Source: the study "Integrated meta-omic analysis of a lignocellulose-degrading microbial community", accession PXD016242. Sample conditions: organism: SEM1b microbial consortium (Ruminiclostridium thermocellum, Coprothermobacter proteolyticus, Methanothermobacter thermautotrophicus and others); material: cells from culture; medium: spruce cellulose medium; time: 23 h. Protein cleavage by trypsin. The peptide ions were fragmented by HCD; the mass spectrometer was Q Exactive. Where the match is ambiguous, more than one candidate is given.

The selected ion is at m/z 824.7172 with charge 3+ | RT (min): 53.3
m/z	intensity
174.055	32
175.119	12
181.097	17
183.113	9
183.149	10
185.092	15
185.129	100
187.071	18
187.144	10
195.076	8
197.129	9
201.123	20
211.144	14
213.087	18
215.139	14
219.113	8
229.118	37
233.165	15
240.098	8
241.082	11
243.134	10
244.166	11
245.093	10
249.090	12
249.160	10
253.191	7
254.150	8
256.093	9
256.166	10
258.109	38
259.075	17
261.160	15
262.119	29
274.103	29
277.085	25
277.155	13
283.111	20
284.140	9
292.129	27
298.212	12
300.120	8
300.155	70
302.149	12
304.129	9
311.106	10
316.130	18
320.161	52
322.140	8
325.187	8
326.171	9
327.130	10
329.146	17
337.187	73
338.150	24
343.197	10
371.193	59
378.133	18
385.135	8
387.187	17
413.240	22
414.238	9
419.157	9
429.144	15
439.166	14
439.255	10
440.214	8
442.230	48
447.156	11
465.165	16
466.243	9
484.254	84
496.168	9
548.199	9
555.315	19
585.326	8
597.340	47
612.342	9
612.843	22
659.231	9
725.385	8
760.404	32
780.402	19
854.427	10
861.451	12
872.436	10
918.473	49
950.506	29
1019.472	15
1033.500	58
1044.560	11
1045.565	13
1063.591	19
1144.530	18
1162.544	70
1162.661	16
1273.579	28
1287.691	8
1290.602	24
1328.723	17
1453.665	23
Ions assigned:
m/z 337.187: y2 +W(kyn)K
m/z 484.254: y3 +F
m/z 597.340: y4 +L
m/z 760.404: y5 +Y
m/z 861.451: y6 +T
m/z 918.473: y7 +G
m/z 1033.500: y8 +D
m/z 1162.544: y9 +E
m/z 1290.602: y10 +Q
m/z 1453.665: y11 +Y
m/z 185.129: b2 +LA
m/z 298.212: b3 +I
m/z 413.240: b4 +D
m/z 555.315: b6 +AA
m/z 872.436: b9 +STE
m/z 1019.472: b10 +M(ox)
m/z 320.161: y2-NH3
m/z 466.243: y3-H2O
m/z 1144.530: y9-H2O
m/z 1273.579: y10-NH3
m/z 725.385: b8-H2O
m/z 854.427: b9-H2O
m/z 256.093: DGT-H2O internal
m/z 258.109: DAA internal
m/z 274.103: DGT internal
m/z 300.155: AID internal
m/z 304.129: GTY-H2O internal
m/z 322.140: GTY internal
m/z 371.193: AIDA internal
m/z 378.133: TEM(ox) internal
m/z 439.166: M(ox)YQ internal
m/z 465.165: STEM(ox) internal
Putative peptide: LAIDAASTEM(ox)YQEDGTYLFW(kyn)K
Match confidence: very likely, 90%
Could also be: -
Elemental formula: C111H162N24O38S
Bond coverage: 15 of 20
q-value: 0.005
Source protein: Enolase (eno, A3DBQ5)
Position in protein: 242-262
Neutral mass: 2471.130 Da
Order taken from the database: L1-A2, S7-E9, W20-K21